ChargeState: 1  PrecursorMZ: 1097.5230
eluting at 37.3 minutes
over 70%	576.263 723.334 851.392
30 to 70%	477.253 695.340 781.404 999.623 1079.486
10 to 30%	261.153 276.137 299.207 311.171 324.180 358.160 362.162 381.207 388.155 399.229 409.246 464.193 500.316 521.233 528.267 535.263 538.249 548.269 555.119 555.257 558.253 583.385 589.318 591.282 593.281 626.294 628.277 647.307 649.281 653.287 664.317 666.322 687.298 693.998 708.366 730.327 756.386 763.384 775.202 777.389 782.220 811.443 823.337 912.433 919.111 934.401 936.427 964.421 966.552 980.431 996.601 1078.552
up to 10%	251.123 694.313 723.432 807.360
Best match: GQMKMFQEV - confident, 99%
Monoisotopic mass: 1096.5045 Da | Precursor error: +10.2 ppm | Explained intensity: 33% | Bond coverage: 5 of 8 | Protein match: Interleukin-6 receptor subunit beta (IL6ST, P40189) | Residues: 863-871
Peak identities:
mz,ion
535.263,internal KMFQ
538.249,internal MKMF
548.269,a5
558.253,b5-18
576.263,b5
695.340,a6
723.334,b6
763.384,y6-18
851.392,b7
912.433,y7
980.431,b8

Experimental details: The sample analysed here came from Homo sapiens. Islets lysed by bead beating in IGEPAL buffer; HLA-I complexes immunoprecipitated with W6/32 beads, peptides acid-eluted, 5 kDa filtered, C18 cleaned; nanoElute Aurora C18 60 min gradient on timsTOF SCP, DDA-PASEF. The sample: material: pancreatic islets; clinical group: non-diabetic donor; treatment: none (untreated); extract: HLA class I-bound peptides (W6/32 immunoprecipitation). No protease digestion was performed before the peptides were measured. Mass spectrometer used: timsTOF SCP.